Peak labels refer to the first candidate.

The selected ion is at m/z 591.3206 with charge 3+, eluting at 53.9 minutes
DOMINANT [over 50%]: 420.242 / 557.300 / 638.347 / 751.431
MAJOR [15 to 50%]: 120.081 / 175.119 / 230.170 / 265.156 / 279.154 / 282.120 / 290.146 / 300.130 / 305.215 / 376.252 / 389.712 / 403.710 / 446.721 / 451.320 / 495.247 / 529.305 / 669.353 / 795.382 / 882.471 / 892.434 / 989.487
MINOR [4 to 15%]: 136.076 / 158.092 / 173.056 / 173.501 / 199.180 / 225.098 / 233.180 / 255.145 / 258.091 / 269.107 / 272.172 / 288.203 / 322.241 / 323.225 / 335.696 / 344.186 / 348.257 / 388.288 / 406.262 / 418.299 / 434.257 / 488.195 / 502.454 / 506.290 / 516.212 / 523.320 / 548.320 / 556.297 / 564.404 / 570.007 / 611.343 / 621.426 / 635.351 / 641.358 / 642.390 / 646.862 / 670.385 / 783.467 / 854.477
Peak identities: 175.12 is y1 | 272.17 is y2 | 548.32 is y4 | 635.35 is y5 | 795.38 is y6 | 892.43 is y7 | 446.72 is y7 2+ | 989.49 is y8 | 495.25 is y8 2+ | 420.24 is b1 | 557.30 is b2 | 279.15 is b2 2+ | 670.39 is b3 | 335.70 is b3 2+ | 783.47 is b4 | 158.09 is y1-NH3 | 255.15 is y2-NH3 | 529.31 is a2 | 642.39 is a3 | 258.09 is internal-PC[Carbamidomethyl] | 136.08 is imm(Y) | 305.22 is tag ion
Likeliest peptide: [TMTpro]-DHILPPC[Carbamidomethyl]SIYPR - 0.99
Modified residues: a TMTpro tag on the N-terminus and carbamidomethylation on C7 | Error: -0.7 ppm | Matched intensity: 44% | Measured neutral mass: 1770.940 Da | Stretches of unproven order: I9-Y10

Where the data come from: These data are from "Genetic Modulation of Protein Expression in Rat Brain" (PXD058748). Source species: Rattus norvegicus. Sample conditions: material: whole brain. The protease here was trypsin. Precursors were fragmented using HCD; instrument: Orbitrap Fusion.